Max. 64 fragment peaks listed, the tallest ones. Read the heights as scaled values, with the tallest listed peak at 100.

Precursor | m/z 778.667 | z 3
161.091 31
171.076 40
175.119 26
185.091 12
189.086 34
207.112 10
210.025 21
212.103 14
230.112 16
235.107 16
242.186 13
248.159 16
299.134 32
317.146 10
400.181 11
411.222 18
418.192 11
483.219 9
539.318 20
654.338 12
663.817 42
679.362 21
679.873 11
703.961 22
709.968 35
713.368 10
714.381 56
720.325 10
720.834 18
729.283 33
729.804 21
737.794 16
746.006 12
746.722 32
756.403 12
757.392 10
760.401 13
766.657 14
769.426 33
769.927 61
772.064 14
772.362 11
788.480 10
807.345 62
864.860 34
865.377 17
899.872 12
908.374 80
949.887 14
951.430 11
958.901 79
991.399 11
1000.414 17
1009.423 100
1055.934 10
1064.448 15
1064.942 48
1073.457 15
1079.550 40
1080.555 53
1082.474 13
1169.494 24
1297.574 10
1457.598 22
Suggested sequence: STQTTSDGVC(+57.02)QSMC(+57.02)HDKYTK (prob. 99%)
Formula: C92H148N28O37S3
Calculated mass: 2332.9722 Da
Share of listed intensity explained: 52%
Bonds covered: 15 of 19
Protein: Zinc finger MYND domain-containing protein 11 (Zmynd11, Q8R5C8)
Protein positions: 454-473
Protein's organism: Mus musculus
Precursor neutral mass: 2332.979 Da
Ions assigned:
- 248.159: y2
- 411.222: y3
- 539.318: y4
- 654.338: y5
- 951.430: y7
- 1082.474: y8
- 1169.494: y9
- 1297.574: y10
- 1457.598: y11
- 807.345: y13 2+
- 864.860: y14 2+
- 908.374: y15 2+
- 958.901: y16 2+
- 1009.423: y17 2+
- 1073.457: y18 2+
- 189.086: b2
- 317.146: b3
- 418.192: b4
- 1064.448: y8-H2O
- 899.872: y15-NH3 2+
- 949.887: y16-H2O 2+
- 1000.414: y17-H2O 2+
- 1064.942: y18-NH3 2+
- 171.076: b2-H2O
- 299.134: b3-H2O
- 400.181: b4-H2O
- 161.091: a2
- 212.103: internal TQ-H2O
- 230.112: internal TQ

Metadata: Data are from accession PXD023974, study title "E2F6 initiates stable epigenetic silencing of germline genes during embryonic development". The analysed material came from Mus musculus. Recorded for this sample: strain: E14TG2a embryonic stem cells; material: nuclear extract; genotype: 3xHA-E2F6 expressing; treatment: anti-HA immunoprecipitation. MS/MS acquired on Q Exactive Plus.